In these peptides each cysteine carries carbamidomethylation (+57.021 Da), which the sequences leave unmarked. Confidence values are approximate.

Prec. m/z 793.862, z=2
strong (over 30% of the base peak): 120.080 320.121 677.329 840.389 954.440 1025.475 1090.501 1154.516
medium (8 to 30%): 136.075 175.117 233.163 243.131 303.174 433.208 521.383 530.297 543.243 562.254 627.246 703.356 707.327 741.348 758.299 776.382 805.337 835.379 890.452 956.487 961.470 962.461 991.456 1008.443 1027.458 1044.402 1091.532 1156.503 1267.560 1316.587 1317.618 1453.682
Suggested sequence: GDFLEANYM[Oxidation]NLQR [99%]
Modified residues: oxidation on M9
Chemical formula: C68H103N19O23S
Bond coverage: 9 of 12
Protein match: Complement C3 (C3, P01024)
Species: Homo sapiens
Precursor neutral mass: 1585.709 Da
Interpreted peaks: y8 = 1025.48, y9 = 1154.52, y7 = 954.44, imm(F) = 120.08, b3 = 320.12, y6 = 840.39, y5 = 677.33, b5 = 562.25, y8-CH4SO = 961.47, y4 = 530.30, internal LE = 243.13, y2 = 303.17, y1 = 175.12, y8-NH3 = 1008.44, b4 = 433.21, imm(Y) = 136.08

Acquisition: Sample species: Homo sapiens. Recorded for this sample: material: tracheal aspirate; clinical group: intubated premature infant with lung injury. Digestion protease: trypsin. The instrument was Q Exactive, and the fragmentation method was HCD.